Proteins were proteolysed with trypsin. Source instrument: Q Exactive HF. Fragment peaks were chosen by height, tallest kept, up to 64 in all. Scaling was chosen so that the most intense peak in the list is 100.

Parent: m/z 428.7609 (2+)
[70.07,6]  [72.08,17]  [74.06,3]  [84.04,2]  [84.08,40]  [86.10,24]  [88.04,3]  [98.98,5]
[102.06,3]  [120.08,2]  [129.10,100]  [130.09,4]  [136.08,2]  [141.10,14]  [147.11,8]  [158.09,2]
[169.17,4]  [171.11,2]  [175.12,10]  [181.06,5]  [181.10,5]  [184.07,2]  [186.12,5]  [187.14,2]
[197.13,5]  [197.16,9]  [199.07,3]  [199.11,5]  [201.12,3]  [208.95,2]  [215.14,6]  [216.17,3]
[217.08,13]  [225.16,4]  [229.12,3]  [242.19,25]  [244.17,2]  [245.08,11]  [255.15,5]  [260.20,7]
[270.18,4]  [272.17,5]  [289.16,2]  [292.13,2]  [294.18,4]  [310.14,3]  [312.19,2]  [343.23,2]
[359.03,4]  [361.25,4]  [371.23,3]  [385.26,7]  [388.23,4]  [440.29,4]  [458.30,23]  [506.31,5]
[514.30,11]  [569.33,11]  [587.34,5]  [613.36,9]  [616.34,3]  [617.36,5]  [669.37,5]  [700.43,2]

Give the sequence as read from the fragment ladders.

Precursor m/z 428.7609, charge 2+, neutral mass 855.507 Da.

In the y series, reading runs from the C-terminus and begins at water plus a proton (19.018):
y1 147.11: +128.09 = K
y2 260.20: +113.09 = L/I
y3 361.25: +101.05 = T
y4 458.30: +97.05 = P
y5 587.34: +129.04 = E
y6 700.43: +113.09 = L/I
MH+ minus the last y ion: 156.08 = V with the terminal +57.02

The peptide assignment is [Carbamidomethyl]-VLEPTLK, for which the calculated mass is 855.507 Da. These steps cannot tell L from I.

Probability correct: 90%
Matched peaks: imm. P = 70.07, imm. V = 72.08, imm. T = 74.06, imm. E-H2O = 84.04, imm. K-NH3 = 84.08, imm. L/I = 86.10, imm. E = 102.06, a1 = 129.10, y1-NH3 = 130.09, y1 = 147.11, int. PT-CO = 171.11, int. PT-H2O = 181.10, int. TL-CO = 187.14, int. TL-H2O = 197.13, int. PT = 199.11, int. TL = 215.14, a2 = 242.19, y2 = 260.20, b2 = 270.18, int. PTL-H2O = 294.18, int. PTL = 312.19, y3-H2O = 343.23, y3 = 361.25, a3 = 371.23, y4-H2O = 440.29, y4 = 458.30, y5-H2O = 569.33, y5 = 587.34, y6 = 700.43